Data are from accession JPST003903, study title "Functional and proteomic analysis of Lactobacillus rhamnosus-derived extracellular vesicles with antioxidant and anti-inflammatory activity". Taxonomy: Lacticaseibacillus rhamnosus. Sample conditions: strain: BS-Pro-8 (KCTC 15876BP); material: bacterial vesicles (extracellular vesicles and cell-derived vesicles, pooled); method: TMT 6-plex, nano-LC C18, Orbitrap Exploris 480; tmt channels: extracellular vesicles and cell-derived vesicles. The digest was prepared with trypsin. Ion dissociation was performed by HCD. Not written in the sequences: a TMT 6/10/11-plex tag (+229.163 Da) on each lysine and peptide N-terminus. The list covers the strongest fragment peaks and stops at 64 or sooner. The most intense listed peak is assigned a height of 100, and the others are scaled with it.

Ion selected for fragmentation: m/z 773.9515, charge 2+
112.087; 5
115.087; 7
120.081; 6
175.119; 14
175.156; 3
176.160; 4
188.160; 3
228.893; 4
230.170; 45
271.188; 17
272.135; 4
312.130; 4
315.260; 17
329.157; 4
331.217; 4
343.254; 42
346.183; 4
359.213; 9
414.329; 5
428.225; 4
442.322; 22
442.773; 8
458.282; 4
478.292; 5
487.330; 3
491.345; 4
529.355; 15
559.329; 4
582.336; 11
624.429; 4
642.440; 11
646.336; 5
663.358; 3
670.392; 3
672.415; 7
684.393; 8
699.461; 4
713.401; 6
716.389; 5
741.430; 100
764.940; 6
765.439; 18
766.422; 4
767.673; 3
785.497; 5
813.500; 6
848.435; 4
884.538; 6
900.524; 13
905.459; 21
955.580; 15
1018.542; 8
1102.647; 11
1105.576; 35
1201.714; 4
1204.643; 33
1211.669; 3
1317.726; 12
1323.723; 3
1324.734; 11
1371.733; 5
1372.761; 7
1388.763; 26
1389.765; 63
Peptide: LVSIGNAAFVGNR
Certainty: 99%
Modified residues: only the fixed ones | Molecular formula: C66[13C]4H116N19[15N]O19 | Precursor mass error: +3.5 ppm | Bonds covered: 11 of 12
Fragment matches: 112.09: immonium R-NH3 | 120.08: immonium F | 175.12: y1 | 230.17: whole tag | 272.14: y2-NH3 | 315.26: a1 | 329.16: y3-NH3 | 343.25: b1 | 346.18: y3 | 414.33: a2 | 428.23: y4-NH3 | 442.32: b2 | 529.36: b3 | 624.43: b4-H2O | 642.44: b4 | 646.34: y6-NH3 | 663.36: y6 | 699.46: b5 | 764.94: precursor-H2O++ | 765.44: precursor-NH3++ | 813.50: b6 | 848.44: y8 | 884.54: b7 | 905.46: y9 | 955.58: b8 | 1018.54: y10 | 1102.65: b9 | 1105.58: y11 | 1201.71: b10 | 1204.64: y12